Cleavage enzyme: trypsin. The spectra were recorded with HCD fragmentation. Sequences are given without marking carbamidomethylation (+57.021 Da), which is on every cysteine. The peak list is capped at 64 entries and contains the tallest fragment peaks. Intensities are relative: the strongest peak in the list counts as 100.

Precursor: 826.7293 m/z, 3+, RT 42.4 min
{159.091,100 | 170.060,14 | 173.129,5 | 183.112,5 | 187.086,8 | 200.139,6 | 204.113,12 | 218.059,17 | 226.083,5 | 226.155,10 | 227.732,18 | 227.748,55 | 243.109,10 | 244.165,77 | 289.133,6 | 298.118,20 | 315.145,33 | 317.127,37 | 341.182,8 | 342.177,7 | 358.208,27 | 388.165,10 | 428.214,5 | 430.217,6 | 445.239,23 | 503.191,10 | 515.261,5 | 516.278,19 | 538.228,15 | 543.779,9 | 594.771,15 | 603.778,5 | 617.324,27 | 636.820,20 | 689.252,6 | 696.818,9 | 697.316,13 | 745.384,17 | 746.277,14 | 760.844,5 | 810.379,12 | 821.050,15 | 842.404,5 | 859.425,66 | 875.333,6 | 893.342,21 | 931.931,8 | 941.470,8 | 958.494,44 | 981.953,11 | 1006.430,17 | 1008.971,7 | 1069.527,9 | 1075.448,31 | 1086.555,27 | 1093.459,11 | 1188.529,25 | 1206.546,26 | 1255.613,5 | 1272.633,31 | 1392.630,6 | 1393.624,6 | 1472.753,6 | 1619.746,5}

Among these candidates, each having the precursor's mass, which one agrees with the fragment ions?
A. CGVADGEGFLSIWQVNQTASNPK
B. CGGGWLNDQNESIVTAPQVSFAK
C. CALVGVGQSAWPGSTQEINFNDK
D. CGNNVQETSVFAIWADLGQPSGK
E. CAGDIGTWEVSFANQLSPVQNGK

CGVADGEGFLSIWQVNQTASNPK, choice A.

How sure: 99%
Assignments:
159.09  W immonium
244.17  y2+
859.43  y8+
958.49  y9+
317.13  b3+
315.15  internal WQ
1075.45  b11-H2O+
1272.63  y11+
1086.56  y10+
617.32  y6+
358.21  y3+
1206.55  b12+
1188.53  b12-H2O+
445.24  y4+
893.34  b9+
636.82  y11++
516.28  y5+
1006.43  b10+
218.06  b2+
745.38  y7+
821.05  parent-NH3+++
746.28  b8+
1093.46  b11+
226.16  y2-H2O+
503.19  b5+
243.11  internal NQ
388.17  b4+
1069.53  y10-NH3+
543.78  y10++
341.18  y3-NH3+
941.47  y9-NH3+
342.18  internal QVN
430.22  y8++
1393.62  b13+ isotope
875.33  b9-H2O+
289.13  a3+
689.25  b7+
1472.75  y13+
1392.63  b13+
428.21  y4-NH3+
842.40  y8-NH3+
1619.75  b15+
1255.61  y11-NH3+
515.26  internal SIWQ